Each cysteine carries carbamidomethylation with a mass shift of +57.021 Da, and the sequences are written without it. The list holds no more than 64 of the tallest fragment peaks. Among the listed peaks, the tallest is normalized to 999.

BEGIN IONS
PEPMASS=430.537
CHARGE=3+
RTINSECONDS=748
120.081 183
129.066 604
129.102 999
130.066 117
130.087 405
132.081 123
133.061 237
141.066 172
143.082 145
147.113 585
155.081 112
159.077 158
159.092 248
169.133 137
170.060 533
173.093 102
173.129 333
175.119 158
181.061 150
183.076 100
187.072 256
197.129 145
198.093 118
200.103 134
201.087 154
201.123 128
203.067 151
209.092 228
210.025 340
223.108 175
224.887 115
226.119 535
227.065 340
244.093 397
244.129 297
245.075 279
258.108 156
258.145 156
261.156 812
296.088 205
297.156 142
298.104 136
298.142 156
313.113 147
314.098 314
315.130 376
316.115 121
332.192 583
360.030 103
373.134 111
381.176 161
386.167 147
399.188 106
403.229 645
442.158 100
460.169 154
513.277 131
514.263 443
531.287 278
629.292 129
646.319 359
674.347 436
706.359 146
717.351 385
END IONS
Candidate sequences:
* GAEDSLADQAANK, 0.99
Modified residues: none
Elemental formula: C51H84N16O23
Calculated monoisotopic mass: 1288.5895 Da
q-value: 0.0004
Source protein: Serum amyloid A-2 protein (SAA2, P0DJI9)
Organism: Homo sapiens
Neutral mass: 1288.589 Da
Fragment assignments: y1-H2O at 129.102 | y2 at 261.156 | y4 at 403.229 | b2 at 129.066 | y1 at 147.113 | y3 at 332.192 | y5-NH3 at 514.263 | y1-NH3 at 130.087 | y7 at 717.351 | int(ADQ) at 315.130 | y6 at 646.319 | y2-NH3 at 244.129 | y5 at 531.287 | b3 at 258.108 | b5 at 460.169 | int(ADQA) at 386.167 | int(AED-H2O) at 298.104 | y6-NH3 at 629.292 | int(AED) at 316.115 | b4 at 373.134 | b5-H2O at 442.158

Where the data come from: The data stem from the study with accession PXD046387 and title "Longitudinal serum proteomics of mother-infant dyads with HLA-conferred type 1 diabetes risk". Taxon: Homo sapiens. Conditions of this sample: material: serum; clinical group: HLA-conferred type 1 diabetes risk; time: time of delivery. Peptides were generated by digestion with trypsin. Instrument used: Q Exactive HF. Fragmentation used: HCD.